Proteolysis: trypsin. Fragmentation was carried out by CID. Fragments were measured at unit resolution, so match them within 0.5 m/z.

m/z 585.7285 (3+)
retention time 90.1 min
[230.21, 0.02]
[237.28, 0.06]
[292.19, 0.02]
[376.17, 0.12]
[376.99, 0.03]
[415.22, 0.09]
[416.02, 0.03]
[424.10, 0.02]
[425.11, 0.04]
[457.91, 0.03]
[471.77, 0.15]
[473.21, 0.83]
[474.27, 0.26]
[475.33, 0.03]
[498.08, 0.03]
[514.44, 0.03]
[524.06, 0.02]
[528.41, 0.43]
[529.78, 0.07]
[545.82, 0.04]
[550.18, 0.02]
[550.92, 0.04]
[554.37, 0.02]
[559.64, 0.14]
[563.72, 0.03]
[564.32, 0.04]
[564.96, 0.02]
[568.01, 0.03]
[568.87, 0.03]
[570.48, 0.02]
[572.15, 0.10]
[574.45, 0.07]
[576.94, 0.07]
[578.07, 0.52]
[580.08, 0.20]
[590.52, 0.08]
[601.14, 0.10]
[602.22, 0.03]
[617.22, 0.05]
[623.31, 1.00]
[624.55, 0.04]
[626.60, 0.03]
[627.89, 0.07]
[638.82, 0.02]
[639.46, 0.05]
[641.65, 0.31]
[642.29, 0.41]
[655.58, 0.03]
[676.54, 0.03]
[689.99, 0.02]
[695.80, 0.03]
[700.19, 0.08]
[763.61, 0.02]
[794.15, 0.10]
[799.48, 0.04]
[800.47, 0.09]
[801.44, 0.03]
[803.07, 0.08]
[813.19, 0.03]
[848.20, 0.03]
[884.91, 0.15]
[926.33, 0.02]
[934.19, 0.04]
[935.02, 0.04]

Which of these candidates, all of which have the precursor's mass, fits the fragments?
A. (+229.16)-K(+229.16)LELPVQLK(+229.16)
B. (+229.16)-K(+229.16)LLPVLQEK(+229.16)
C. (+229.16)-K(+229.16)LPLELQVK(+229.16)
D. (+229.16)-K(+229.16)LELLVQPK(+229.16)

D, peptide (+229.16)-K(+229.16)LELLVQPK(+229.16). How many b and y ions match? 9 for A, 6 for B, 6 for C and 13 for D.

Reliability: confident
Matched peaks:
| m/z | ion |
|---|---|
| 376.17 | y1 |
| 376.99 | y1 13C |
| 415.22 | b3 2+ |
| 471.77 | b4 2+ |
| 473.21 | y2 |
| 474.27 | y2 13C |
| 528.41 | y7 2+ or b5 2+ |
| 578.07 | b6 2+ |
| 601.14 | y3 |
| 602.22 | y3 13C |
| 642.29 | b7 2+ |
| 813.19 | y5 |
| 926.33 | y6 |